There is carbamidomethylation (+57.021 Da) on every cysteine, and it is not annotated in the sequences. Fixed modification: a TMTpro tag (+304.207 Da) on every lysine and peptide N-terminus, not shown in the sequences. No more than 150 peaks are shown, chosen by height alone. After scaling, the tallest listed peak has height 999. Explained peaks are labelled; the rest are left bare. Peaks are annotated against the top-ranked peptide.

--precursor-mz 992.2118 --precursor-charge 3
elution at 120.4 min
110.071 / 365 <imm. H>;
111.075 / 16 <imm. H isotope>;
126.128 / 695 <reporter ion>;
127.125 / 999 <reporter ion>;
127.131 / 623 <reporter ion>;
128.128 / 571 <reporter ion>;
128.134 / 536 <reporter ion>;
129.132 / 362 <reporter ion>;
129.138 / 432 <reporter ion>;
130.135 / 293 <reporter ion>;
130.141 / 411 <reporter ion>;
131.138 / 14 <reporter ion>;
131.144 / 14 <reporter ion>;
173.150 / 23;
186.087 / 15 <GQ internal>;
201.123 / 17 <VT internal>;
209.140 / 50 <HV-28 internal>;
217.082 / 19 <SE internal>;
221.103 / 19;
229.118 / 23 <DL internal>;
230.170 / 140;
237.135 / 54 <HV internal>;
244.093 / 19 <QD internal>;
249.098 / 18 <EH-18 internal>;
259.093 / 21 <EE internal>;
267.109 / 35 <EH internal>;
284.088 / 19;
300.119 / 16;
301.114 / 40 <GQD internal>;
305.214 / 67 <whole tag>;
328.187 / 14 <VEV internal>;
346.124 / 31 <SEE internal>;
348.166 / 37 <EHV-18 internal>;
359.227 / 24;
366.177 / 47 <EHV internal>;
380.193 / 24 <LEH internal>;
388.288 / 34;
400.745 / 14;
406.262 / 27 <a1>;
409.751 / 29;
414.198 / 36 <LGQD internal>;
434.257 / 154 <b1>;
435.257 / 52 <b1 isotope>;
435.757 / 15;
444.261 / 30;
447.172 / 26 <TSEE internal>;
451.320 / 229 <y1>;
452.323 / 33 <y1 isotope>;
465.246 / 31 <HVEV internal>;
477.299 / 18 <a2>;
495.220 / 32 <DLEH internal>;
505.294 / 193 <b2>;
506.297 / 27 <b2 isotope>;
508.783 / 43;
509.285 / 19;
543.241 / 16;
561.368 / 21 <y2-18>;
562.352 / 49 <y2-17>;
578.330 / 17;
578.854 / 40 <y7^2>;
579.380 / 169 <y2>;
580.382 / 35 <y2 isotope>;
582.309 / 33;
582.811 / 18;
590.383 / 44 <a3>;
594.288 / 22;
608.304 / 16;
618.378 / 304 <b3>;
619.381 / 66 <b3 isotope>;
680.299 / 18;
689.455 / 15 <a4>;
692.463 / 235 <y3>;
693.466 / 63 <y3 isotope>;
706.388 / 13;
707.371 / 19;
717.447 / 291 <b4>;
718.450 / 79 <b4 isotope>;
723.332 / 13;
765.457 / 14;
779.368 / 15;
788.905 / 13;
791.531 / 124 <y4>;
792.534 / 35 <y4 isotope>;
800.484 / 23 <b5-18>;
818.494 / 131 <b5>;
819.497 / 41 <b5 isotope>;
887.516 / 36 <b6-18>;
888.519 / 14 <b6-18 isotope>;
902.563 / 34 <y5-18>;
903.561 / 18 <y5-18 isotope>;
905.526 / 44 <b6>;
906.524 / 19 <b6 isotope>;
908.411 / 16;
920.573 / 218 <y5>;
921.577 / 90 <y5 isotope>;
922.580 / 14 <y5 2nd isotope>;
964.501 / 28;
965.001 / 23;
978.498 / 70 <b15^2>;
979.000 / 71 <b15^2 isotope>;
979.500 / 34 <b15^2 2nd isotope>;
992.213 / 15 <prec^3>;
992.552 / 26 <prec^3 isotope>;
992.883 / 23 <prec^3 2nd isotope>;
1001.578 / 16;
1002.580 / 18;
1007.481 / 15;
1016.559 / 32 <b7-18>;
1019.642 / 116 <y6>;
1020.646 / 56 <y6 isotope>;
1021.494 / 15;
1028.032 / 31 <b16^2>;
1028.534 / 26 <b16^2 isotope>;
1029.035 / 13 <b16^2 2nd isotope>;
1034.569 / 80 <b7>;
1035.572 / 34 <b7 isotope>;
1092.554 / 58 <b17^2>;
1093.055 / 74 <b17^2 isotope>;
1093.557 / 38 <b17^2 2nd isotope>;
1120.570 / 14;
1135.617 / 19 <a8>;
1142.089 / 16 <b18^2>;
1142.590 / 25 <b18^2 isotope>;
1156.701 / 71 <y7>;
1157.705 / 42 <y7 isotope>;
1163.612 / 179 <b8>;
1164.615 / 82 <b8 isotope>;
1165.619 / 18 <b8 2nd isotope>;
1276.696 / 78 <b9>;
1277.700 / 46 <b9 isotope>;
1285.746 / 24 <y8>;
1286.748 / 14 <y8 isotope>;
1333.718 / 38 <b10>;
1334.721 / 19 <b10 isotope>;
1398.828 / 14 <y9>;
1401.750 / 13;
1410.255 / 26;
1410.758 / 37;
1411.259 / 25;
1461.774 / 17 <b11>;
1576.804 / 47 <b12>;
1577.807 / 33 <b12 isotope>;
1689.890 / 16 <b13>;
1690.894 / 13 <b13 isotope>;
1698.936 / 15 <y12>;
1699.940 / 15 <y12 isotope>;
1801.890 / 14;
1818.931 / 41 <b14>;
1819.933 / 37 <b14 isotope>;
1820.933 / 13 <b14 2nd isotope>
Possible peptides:
1) EAIVTSEELGQDLEHVEVLQK	0.99
PTMs: only the fixed ones; Calculated mass: 2973.6156 Da; Mass error: -0.7 ppm; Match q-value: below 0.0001; Species: Homo sapiens; Neutral mass: 2973.614 Da

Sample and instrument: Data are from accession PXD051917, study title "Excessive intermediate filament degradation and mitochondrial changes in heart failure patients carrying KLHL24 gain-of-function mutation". Taxonomy: Homo sapiens. The peptides come from proteins digested with trypsin. How were the spectra acquired? On Orbitrap Exploris 480, using HCD.